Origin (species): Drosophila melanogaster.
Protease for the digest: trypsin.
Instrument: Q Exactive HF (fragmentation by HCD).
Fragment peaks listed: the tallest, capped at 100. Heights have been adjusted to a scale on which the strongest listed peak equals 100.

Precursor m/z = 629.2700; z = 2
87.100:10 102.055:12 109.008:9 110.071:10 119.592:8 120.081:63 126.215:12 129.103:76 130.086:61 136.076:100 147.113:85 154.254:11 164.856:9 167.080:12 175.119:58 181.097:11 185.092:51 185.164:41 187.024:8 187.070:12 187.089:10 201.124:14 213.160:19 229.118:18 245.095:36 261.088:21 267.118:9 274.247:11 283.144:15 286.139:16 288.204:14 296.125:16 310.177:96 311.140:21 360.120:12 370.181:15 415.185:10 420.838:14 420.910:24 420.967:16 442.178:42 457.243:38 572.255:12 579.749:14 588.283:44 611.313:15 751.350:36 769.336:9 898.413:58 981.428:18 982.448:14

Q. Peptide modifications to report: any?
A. Yes. Reportable: oxidation on M3.

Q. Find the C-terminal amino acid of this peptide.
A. Lysine, symbol K.

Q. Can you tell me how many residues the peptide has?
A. It has 9 residues.

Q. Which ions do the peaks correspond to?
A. 147.113 y1, 310.177 y2, 457.243 y3, 588.283 y4, 751.350 y5, 898.413 y6, 360.120 b3, 129.103 y1-H2O, 130.086 y1-NH3, 296.125 b3-CH4SO, 185.092 a2, 245.095 int(PM(ox)), 283.144 int(FY-CO), 311.140 int(FY), 442.178 int(FYM), 120.081 F immonium, 136.076 Y immonium

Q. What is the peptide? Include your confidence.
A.
  DPM(ox)FYMFYK (confident)

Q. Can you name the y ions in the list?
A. y1, y2, y3, y4, y5 and y6.

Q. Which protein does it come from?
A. Larval serum protein 1 alpha chain (Lsp1alpha, P11995), residues 509 to 517.

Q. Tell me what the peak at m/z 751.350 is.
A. That's y5 at m/z 751.350, in other words the last 5 residues (YMFYK), charge 1+.